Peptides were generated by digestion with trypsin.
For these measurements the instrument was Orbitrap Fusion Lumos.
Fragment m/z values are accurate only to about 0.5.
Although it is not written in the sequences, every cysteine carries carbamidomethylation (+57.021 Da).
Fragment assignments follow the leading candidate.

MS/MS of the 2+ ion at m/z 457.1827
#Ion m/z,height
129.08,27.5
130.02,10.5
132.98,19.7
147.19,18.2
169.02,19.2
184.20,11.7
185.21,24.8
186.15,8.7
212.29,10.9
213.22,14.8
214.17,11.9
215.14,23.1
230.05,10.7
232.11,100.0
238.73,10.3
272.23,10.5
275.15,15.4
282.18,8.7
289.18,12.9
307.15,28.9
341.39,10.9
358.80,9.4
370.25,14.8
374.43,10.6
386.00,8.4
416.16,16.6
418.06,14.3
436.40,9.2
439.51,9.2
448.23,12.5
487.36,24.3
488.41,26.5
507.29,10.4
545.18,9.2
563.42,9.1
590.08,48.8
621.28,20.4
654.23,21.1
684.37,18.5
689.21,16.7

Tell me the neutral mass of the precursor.
Neutral mass = 2 × (m/z − 1.00728) = 912.351 Da.

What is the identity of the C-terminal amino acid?
Lysine, i.e. K.

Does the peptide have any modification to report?
Yes, it carries oxidation on M3.

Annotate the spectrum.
{"147.19": "y(1)+", "307.15": "y(2)+", "507.29": "y(4)+", "654.23": "y(5)+", "129.08": "y(1)-H2O+", "289.18": "y(2)-H2O+", "132.98": "a(1)+", "232.11": "a(2)+", "448.23": "precursor-H2O++"}

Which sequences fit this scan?
CVM(+15.99)AECK
Probability: 0.99